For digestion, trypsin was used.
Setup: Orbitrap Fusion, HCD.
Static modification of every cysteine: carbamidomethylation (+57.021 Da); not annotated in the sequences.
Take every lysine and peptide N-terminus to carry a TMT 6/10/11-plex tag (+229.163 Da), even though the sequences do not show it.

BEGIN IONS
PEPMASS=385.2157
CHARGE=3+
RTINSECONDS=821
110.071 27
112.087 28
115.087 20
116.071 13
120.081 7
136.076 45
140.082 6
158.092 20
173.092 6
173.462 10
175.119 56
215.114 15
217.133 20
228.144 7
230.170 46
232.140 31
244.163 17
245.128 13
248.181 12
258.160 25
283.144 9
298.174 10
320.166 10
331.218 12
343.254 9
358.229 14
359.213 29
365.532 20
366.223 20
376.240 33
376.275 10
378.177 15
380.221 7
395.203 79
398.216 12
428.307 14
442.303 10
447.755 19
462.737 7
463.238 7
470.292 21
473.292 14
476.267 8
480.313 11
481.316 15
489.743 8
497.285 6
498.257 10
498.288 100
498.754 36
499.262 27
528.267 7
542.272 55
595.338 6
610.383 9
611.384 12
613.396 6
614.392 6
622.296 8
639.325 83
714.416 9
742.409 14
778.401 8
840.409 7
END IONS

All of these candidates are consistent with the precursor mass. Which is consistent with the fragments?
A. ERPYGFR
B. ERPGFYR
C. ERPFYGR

Result: C, ERPFYGR. Counting the matched b and y ions gives 7 for A, 7 for B and 10 for C.

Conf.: 0.99
Interpreted peaks:
112.087	imm(R-NH3)
120.081	imm(F)
136.076	imm(Y)
158.092	y1-NH3
175.119	y1
215.114	y2-NH3
217.133	int. PF-CO
230.170	tag ion
232.140	y2
245.128	int. PF
258.160	b2++
298.174	b3-NH3++
320.166	y5++
331.218	a1
359.213	b1
378.177	y3-NH3
380.221	b4++
395.203	y3
398.216	y6++
498.288	b2-NH3
542.272	y4
595.338	b3-NH3
622.296	y5-NH3
639.325	y5
742.409	b4-NH3
778.401	y6-NH3